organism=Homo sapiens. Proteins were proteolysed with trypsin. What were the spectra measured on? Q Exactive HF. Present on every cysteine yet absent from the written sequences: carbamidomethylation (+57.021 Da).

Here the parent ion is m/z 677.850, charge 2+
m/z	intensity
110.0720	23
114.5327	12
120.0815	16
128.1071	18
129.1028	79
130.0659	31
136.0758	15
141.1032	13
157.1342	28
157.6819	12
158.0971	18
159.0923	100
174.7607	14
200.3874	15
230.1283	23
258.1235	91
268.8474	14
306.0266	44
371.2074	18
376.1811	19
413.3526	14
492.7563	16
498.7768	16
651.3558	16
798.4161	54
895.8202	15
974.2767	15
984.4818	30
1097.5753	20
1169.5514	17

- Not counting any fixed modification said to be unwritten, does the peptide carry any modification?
  No modifications to list.

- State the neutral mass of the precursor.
  1353.685 Da = 2 × (m/z − 1.00728).

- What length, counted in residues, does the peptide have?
  A total of 10 residues.

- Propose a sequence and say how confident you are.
  1) WALWFFKNDK [99%]

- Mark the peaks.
  imm. F: 120.08
y1-H2O: 129.10
imm. W: 159.09
a2: 230.13
b2: 258.12
b3: 371.21
y3: 376.18
y7(2+): 492.76
y5: 651.36
y6: 798.42
y7: 984.48
y8: 1097.58

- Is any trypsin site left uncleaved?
  n = 1; after K7.

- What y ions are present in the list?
  y3, y5, y6, y7 and y8.